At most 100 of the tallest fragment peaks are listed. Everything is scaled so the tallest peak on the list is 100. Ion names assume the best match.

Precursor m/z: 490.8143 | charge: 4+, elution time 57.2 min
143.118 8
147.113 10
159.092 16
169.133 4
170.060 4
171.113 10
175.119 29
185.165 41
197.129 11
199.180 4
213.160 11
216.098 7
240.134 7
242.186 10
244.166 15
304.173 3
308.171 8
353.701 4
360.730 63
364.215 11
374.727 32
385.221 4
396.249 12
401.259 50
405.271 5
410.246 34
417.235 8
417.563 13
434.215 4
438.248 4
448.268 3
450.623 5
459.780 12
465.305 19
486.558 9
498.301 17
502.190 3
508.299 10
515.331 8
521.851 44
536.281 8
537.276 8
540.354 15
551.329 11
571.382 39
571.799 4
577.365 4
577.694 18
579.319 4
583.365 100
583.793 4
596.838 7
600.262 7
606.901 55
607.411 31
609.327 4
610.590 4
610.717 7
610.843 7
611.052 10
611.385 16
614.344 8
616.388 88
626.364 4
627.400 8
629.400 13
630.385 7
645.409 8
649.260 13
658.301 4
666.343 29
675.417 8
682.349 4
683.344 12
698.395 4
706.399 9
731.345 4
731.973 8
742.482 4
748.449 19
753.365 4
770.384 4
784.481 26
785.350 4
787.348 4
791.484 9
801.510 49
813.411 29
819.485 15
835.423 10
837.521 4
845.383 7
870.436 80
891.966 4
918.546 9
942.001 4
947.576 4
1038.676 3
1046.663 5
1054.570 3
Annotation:
mz,ion
175.119,y1
801.510,y6
401.259,y6++
465.305,y7++
521.851,y8++
571.382,y9++
606.901,y10++
450.623,y11+++
731.973,y12++
540.354,y13+++
583.365,y14+++
616.388,y15+++
213.160,b2
498.301,b4
611.385,b5
748.449,b6
374.727,b6++
819.485,b7
410.246,b7++
918.546,b8
459.780,b8++
784.481,y6-NH3
185.165,a2
791.484,a7
486.558,p-NH3++++
143.118,int AV-CO
171.113,int AV
242.186,int LK
308.171,int HAV
385.221,int VER
627.400,int PFLLR
Best hit: LVERLHAVLKPFLLRR
Conf.: 99%
Modifications: none | Molecular formula: C92H158N28O19 | Monoisotopic mass: 1959.2258 Da | Explained intensity: 55% | Bonds covered: 11 of 15 | Organism: Homo sapiens

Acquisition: Origin (species): Homo sapiens. Recorded for this sample: strain: U2OS; treatment: hydroxyurea; time: 24 h; extract: His10-SUMO-2 conjugate purification (denaturing). For digestion, trypsin was used. Ions fragmented via HCD.